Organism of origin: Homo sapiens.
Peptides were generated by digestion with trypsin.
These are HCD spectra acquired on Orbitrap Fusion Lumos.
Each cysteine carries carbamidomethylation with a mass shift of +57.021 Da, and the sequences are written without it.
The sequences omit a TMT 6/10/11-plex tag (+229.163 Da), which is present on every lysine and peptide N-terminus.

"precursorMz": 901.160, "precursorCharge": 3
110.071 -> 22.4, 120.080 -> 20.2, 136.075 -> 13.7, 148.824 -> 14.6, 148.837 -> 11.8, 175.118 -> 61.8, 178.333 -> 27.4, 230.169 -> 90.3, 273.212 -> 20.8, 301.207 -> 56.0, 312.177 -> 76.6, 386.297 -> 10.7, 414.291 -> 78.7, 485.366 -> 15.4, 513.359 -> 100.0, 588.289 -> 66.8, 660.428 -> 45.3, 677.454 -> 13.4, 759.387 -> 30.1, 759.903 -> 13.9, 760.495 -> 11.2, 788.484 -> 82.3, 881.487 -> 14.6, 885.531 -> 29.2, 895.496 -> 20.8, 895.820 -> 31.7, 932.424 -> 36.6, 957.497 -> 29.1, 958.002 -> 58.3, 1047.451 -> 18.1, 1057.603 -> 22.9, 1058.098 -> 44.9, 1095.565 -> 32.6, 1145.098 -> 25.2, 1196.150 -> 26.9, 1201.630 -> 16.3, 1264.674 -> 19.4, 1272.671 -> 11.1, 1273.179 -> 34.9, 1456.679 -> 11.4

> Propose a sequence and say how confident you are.
ALVFQPVAELKDQTDFEHR 99%

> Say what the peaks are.
175.118 → y1
312.177 → y2
588.289 → y4
932.424 → y7
1047.451 → y8
957.497 → y14++
301.207 → b1
414.291 → b2
513.359 → b3
660.428 → b4
788.484 → b5
885.531 → b6
1057.603 → b15++
273.212 → a1
386.297 → a2
485.366 → a3
760.495 → a5
895.496 → p-NH3+++
110.071 → immonium H
120.080 → immonium F
230.169 → whole tag
958.002 → y14++ isotope
1058.098 → b15++ isotope

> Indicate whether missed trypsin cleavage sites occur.
Yes; the enzyme missed 1, after K11.

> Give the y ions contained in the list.
y1, y2, y4, y7, y8 and y14.

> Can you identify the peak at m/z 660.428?
You are looking at b4 at m/z 660.428, which corresponds to the first 4 residues (ALVF), charge 1+.

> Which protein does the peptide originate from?
ATP-dependent 6-phosphofructokinase, muscle type (PFKM, P08237), residues 717 to 735.